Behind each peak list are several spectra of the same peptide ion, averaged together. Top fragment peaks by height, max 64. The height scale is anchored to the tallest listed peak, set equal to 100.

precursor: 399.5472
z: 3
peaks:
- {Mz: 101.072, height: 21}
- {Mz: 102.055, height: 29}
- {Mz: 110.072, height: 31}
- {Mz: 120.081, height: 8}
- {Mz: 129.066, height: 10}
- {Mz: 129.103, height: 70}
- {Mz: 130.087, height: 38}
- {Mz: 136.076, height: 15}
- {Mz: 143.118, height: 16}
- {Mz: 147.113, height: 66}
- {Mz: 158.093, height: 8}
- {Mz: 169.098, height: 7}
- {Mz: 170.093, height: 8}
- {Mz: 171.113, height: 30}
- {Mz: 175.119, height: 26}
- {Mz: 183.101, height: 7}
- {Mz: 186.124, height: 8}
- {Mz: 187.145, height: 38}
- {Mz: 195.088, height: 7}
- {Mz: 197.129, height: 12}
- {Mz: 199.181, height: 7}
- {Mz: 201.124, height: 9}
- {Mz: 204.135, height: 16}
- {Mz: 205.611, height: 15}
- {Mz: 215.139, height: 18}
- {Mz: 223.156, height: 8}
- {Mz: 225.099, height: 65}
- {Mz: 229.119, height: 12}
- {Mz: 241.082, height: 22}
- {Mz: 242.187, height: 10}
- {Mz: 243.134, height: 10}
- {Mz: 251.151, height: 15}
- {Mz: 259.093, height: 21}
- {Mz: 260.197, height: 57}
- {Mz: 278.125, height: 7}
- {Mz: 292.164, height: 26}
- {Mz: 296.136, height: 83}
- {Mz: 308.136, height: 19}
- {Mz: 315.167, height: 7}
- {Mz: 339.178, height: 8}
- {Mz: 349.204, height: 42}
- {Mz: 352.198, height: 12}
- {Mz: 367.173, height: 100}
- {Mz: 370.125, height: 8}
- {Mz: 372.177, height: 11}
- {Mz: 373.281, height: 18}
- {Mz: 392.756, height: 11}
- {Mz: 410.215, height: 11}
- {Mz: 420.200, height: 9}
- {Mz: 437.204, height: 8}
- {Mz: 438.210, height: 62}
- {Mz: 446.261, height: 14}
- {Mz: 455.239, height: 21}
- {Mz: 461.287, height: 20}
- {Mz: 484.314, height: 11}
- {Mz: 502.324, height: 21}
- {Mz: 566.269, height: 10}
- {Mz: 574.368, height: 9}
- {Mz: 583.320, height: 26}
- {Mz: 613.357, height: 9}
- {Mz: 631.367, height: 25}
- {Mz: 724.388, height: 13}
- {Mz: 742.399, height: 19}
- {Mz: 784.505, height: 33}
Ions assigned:
ion	m/z
imm Q	101.072
imm E	102.055
imm H	110.072
y1-H2O	129.103
y1-NH3	130.087
y1	147.113
y3++	187.145
int. EI-CO	215.139
b2	225.099
int. EE-H2O	241.082
y2-H2O	242.187
int. EI	243.134
int. EE	259.093
y2	260.197
b3-H2O	278.125
b3	296.136
a4	339.178
b4	367.173
int. EEI	372.177
y3	373.281
a5	410.215
b5-H2O	420.200
b5	438.210
y4-H2O	484.314
y4	502.324
b6	566.269
y5-H2O	613.357
y5	631.367
y6-NH3	742.399
Match: SHAAAQEEILK
Match confidence: secure, 99%
PTMs: none
Formula: C51H85N15O18
Monoisotopic mass: 1195.6197 Da
Explained intensity: 64%
Stretches of unproven order: S1-H2

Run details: The sample material stems from Escherichia coli. Fragmentation used: HCD.